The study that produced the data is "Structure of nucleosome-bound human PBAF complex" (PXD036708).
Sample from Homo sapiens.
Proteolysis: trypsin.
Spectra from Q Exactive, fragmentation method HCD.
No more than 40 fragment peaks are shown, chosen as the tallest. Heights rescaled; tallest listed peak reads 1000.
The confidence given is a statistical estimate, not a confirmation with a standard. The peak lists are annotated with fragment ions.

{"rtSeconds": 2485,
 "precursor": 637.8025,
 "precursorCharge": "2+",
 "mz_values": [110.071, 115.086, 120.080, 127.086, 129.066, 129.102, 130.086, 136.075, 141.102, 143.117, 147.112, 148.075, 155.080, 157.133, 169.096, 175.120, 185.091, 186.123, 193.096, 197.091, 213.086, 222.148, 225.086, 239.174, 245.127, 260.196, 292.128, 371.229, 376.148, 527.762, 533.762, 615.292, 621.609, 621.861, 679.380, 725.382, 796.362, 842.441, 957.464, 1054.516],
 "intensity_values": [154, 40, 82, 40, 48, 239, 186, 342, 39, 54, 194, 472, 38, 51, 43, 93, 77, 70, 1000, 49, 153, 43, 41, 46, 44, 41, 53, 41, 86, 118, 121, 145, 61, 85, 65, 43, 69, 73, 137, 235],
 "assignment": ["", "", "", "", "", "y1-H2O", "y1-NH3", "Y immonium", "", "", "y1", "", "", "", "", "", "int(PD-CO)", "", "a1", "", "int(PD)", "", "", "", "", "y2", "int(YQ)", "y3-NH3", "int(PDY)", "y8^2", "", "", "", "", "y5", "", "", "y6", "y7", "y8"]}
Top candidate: (cam)-YPDYYQQIK
Estimated confidence: 85%
Runners-up: -
Elemental formula: C60H83N13O18
Calculated mass: 1273.5979 Da
Source protein: Protein polybromo-1 (PBRM1, Q86U86)
Residues: 417-425
Taxon: Homo sapiens
Precursor neutral mass: 1273.590 Da
Stretches of unproven order: Y5-Q7